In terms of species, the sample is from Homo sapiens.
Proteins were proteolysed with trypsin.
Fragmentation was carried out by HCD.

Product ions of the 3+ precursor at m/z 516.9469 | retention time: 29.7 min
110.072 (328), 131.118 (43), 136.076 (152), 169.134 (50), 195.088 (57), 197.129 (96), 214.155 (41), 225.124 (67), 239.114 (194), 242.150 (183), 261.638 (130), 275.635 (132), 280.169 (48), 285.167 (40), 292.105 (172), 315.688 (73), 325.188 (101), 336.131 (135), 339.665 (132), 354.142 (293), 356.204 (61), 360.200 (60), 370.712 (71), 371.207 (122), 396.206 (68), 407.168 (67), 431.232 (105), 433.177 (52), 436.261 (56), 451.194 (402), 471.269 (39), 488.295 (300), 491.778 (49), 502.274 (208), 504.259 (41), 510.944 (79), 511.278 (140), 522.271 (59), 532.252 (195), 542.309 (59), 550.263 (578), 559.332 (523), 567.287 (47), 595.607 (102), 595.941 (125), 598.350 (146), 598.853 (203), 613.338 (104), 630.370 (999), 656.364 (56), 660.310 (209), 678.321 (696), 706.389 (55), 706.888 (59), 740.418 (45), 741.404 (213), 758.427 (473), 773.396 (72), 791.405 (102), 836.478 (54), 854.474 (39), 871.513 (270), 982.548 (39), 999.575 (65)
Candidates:
1) HTDPVQLQAAGR[+0.9840]VR (60%)
2) HTDPVQLQAAGRVR[+0.9840] (40%)
Too few site-determining ions to place the modification firmly.
Neutral mass: 1547.819 Da
Peak annotations under the best match: 488.295: y4, 559.332: y5 +A, 280.169: y5 2+, 630.370: y6 +A, 315.688: y6 2+, 758.427: y7 +Q, 871.513: y8 +L, 436.261: y8 2+, 999.575: y9 +Q, 598.350: y11 2+ +PV, 706.389: y13 2+ +TD, 239.114: b2 +HT, 354.142: b3 +D, 451.194: b4 +P, 550.263: b5 +V, 275.635: b5 2+, 678.321: b6 +Q, 339.665: b6 2+, 791.405: b7 +L, 396.206: b7 2+, 471.269: y4-NH3, 542.309: y5-NH3, 613.338: y6-NH3, 741.404: y7-NH3, 371.207: y7-NH3 2+, 982.548: y9-NH3, 491.778: y9-NH3 2+, 336.131: b3-H2O, 532.252: b5-H2O, 660.310: b6-H2O, 773.396: b7-H2O, 522.271: b10-H2O 2+, 510.944: precursor-H2O 3+, 169.134: internal PV-CO, 197.129: internal PV, 214.155: internal QL-CO, 242.150: internal QL, 325.188: internal PVQ, 110.072: imm. H, 511.278: precursor-H2O 3+ iso1, 598.853: y11 2+ iso1, 706.888: y13 2+ iso1